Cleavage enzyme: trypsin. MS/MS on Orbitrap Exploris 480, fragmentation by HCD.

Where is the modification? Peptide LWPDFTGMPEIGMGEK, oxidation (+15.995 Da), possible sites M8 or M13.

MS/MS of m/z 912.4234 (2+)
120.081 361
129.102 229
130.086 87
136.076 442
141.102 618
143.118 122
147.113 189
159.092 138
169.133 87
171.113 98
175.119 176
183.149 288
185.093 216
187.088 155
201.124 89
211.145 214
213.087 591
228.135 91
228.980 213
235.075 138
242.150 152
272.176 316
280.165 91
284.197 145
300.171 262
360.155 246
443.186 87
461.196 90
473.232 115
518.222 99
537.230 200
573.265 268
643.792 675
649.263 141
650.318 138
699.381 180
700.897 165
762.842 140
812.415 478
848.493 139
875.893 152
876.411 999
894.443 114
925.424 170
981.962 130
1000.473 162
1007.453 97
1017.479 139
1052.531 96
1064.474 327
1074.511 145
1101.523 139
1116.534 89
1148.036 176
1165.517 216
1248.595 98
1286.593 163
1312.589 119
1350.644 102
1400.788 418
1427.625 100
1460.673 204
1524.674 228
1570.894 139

It is M13, and not M8, that fits y5 at 537.230, y6 at 650.318 and y8 at 876.411. The modified residue is M13: LWPDFTGMPEIGM(+15.99)GEK.

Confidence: confident
Peaks accounted for: 120.081 = immonium F, 129.102 = y1-H2O, 130.086 = y1-NH3, 147.113 = y1, 159.092 = immonium W, 272.176 = a2, 300.171 = b2, 360.155 = int PDF, 473.232 = y5-CH4SO, 518.222 = int PDFTG, 537.230 = y5, 649.263 = int PDFTGM, 650.318 = y6, 762.842 = y14 2+, 812.415 = y8-CH4SO, 876.411 = y8, 1000.473 = y10-CH4SO, 1007.453 = y9, 1064.474 = y10, 1101.523 = y11-CH4SO, 1165.517 = y11, 1248.595 = y12-CH4SO, 1312.589 = y12, 1427.625 = y13, 1460.673 = y14-CH4SO, 1524.674 = y14